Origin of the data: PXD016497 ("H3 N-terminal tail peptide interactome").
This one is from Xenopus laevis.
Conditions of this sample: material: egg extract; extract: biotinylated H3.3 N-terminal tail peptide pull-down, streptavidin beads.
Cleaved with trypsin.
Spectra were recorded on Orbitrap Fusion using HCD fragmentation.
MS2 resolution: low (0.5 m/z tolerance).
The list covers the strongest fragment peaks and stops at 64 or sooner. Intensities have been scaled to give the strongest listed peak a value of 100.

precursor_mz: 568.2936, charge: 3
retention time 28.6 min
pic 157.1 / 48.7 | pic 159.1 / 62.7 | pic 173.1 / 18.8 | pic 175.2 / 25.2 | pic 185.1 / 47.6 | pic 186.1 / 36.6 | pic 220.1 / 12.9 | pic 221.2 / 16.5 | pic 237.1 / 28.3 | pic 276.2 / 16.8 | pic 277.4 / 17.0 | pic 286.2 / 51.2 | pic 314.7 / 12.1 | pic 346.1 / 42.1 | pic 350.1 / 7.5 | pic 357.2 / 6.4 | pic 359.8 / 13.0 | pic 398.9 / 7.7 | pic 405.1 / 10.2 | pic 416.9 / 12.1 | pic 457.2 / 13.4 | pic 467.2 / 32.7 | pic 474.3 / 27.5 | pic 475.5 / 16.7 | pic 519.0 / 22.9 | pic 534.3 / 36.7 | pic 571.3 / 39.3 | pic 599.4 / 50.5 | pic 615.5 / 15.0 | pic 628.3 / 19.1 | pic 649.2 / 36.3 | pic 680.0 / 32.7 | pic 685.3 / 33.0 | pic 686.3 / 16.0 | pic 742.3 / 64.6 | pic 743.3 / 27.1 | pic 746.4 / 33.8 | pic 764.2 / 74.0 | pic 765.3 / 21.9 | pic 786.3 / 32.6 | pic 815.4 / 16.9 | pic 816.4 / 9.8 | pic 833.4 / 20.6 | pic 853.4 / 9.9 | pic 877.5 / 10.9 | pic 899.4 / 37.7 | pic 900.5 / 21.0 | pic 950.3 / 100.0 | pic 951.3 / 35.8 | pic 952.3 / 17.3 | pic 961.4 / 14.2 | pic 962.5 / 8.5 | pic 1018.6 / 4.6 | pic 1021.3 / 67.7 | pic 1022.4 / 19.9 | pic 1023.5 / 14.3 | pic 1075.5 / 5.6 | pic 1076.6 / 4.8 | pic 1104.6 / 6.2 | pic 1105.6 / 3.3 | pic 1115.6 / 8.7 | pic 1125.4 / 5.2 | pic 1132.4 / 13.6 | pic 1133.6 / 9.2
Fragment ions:
y1 175.2
y4 346.1
y5 474.3
y6 571.3
y6^2 286.2
y7 628.3
y7^2 314.7
y8 685.3
y9 742.3
y12 1104.6
b3 357.2
b5 599.4
b6 746.4
b7 833.4
b8 961.4
b9 1018.6
b10 1075.5
b11 1132.4
b12^2 615.5
y1-H2O 157.1
y5-NH3 457.2
y10-NH3 853.4
b7-H2O 815.4
a2 173.1
y8 iso1 686.3
y9 iso1 743.3
b8 iso1 962.5
b10 iso1 1076.6
y12 iso1 1105.6
b11 iso1 1133.6
Hits:
#1 SIRLEFSQGGGPQGGGR, 99%
Modifications: none | Elemental formula: C71H115N25O24 | Monoisotopic mass: 1701.8547 Da | Explained intensity: 41% | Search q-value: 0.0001 | Neutral mass: 1701.859 Da | Order not shown by the fragments: S1-R3, L4-E5